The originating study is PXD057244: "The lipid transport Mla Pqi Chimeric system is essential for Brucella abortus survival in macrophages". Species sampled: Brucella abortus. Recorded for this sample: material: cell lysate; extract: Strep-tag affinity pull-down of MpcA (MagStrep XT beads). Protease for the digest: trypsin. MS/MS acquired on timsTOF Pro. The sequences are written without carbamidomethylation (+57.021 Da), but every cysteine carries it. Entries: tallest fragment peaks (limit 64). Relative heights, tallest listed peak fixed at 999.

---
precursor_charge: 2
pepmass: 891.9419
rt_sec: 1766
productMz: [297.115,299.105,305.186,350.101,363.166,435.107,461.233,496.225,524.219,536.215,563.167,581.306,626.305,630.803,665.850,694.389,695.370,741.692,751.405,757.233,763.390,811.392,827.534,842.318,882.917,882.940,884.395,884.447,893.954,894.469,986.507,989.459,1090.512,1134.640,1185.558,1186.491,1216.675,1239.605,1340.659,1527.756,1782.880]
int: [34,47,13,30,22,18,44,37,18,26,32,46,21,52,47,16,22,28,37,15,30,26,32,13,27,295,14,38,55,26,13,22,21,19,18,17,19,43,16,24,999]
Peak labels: y6 = 694.389 | y11 = 1239.605 | y12 +T = 1340.659 | y14^2 +GK = 763.390 | b3-18 = 297.115 | b11-17 = 1185.558 | parent-18^2 = 882.940 | parent = 1782.880
Proposed peptide: EQGKTESDLTLGTFEK (90%)
Modified residues: none
Precursor error: +0.5 ppm
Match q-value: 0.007
Precursor neutral mass: 1781.869 Da
Residues whose order the peaks leave open: E1-Q2, G3-K4, E6-T10, L11-K16